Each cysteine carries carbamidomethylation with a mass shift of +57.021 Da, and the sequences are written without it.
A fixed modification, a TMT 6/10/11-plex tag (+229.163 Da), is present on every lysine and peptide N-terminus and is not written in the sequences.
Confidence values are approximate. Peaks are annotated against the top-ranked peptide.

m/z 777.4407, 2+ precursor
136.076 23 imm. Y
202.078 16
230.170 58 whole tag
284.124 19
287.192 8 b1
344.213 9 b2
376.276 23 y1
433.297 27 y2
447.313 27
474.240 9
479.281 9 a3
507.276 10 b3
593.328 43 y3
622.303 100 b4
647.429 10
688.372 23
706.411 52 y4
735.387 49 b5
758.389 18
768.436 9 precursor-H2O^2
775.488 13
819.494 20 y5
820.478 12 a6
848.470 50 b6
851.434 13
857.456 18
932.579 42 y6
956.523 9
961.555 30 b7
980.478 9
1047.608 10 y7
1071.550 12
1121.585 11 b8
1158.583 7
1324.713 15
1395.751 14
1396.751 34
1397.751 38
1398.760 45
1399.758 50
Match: GGYDLILCGK 99%
Mods: only the fixed ones
Chemical formula: C64[13C]8H118N14[15N]2O19S
Theoretical neutral mass: 1552.8689 Da
Error: -1.3 ppm
Bonds covered: 9 of 9

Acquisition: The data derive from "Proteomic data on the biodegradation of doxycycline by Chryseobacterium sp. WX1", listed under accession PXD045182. The sample comes from Chryseobacterium sp. P567. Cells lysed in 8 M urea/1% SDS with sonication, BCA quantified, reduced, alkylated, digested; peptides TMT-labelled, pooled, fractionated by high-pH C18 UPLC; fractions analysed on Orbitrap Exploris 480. Protein digestion was performed with trypsin. The instrument in this experiment was Orbitrap Exploris 480; ions were fragmented by HCD.